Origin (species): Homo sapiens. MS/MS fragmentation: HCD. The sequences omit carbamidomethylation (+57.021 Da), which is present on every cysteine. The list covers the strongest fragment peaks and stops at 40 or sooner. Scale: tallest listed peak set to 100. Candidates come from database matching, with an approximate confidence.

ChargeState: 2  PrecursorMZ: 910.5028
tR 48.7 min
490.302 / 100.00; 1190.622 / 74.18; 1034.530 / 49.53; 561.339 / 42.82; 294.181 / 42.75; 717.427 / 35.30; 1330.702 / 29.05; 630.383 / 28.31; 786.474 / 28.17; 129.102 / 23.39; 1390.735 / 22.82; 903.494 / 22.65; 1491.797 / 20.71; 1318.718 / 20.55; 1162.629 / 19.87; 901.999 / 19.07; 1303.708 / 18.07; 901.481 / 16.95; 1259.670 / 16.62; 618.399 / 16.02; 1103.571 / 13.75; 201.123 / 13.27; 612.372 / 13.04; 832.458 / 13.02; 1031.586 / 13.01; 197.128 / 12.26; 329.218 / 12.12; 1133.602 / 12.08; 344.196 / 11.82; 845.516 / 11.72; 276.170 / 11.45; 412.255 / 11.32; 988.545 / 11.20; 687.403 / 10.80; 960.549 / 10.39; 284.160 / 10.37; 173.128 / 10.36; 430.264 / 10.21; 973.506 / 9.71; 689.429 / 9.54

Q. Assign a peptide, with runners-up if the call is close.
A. KTVTSLGVMADGVAPVFK, firm

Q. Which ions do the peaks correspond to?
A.
  129.102 y1-H2O
  173.128 internal TV-CO
  197.128 internal PV
  201.123 internal TV
  276.170 y2-H2O
  294.181 y2
  329.218 b3
  344.196 internal PVF
  412.255 b4-H2O
  430.264 b4
  490.302 y4
  561.339 y5
  612.372 b6-H2O
  630.383 b6
  687.403 b7
  717.427 y7
  786.474 b8
  832.458 y8
  903.494 y9
  960.549 a10
  988.545 b10
  1034.530 y10
  1103.571 b11
  1133.602 y11
  1190.622 y12
  1259.670 b13
  1303.708 y13
  1330.702 b14
  1390.735 y14
  1491.797 y15

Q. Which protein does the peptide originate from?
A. WW domain-binding protein 4 (WBP4, O75554), residues 340 to 357.